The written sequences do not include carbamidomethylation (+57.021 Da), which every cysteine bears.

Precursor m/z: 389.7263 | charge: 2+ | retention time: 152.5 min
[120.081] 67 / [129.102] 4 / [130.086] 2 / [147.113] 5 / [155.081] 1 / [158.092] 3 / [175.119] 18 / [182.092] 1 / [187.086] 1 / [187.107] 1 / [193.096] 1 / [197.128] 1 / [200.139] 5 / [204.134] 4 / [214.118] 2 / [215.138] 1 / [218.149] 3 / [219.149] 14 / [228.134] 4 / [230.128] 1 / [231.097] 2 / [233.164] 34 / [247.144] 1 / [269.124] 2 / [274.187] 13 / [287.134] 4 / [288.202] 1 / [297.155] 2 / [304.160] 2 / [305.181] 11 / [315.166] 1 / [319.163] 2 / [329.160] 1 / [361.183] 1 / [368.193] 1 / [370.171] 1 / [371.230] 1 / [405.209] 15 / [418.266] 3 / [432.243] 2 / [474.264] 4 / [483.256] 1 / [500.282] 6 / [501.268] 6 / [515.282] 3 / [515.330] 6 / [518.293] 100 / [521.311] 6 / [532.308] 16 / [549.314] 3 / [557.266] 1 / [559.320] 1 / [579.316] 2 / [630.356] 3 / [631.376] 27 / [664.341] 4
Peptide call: FVNISAK
Confidence: 99%
Mods: none | Precursor mass error: -0.6 ppm | Explained intensity: 38% | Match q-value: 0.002 | From protein: Translation initiation factor IF-2 (infB, A0A2I1I002) | Location: 585-591 | Taxon: Schaalia odontolytica | Peptide ends: one end was not made by the enzyme
Interpreted peaks: 120.081 immonium F, 129.102 y1-H2O, 130.086 y1-NH3, 147.113 y1, 200.139 y2-H2O, 218.149 y2, 219.149 a2, 247.144 b2, 297.155 int. NIS-H2O, 305.181 y3, 315.166 int. NIS, 361.183 b3, 418.266 y4, 515.282 y5-NH3, 532.308 y5, 631.376 y6

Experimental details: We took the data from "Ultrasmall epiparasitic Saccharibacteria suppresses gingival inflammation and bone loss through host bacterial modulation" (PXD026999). This one is from Schaalia odontolytica. Conditions of this sample: material: cell wall; medium: brain heart infusion (BHI) broth; time: 24 h growth; extract: mutanolysin-released cell wall proteins. Enzymatic digestion was performed using trypsin. Analysis was carried out on Orbitrap Fusion.